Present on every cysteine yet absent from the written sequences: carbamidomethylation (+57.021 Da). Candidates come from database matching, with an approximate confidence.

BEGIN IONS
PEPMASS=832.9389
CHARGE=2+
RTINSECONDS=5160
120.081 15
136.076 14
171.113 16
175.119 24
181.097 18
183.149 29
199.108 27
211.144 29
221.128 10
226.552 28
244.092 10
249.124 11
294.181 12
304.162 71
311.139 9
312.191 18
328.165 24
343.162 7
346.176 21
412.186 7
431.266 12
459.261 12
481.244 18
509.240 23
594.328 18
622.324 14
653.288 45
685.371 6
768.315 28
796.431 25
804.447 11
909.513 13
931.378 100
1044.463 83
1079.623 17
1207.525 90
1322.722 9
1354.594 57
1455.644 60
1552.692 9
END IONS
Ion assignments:
| m/z | ion |
|---|---|
| 175.119 | y1 +R |
| 796.431 | y7 |
| 909.513 | y8 +I |
| 1079.623 | y10 +GI |
| 1322.722 | y12 +GW |
| 244.092 | b2 +NE |
| 343.162 | b3 +V |
Ranking:
1. NEVGWGIIPENPIAR	80%
Neutral mass: 1663.863 Da

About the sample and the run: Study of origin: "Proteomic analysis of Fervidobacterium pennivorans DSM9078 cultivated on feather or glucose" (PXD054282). The material is from Fervidobacterium pennivorans DSM 9078. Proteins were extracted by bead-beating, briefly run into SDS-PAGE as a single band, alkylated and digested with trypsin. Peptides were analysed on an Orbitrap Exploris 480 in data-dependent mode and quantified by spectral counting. Sample conditions: strain: DSM 9078; genome: CP003260. The digesting enzyme was trypsin. The peptides were measured on Orbitrap Exploris 480.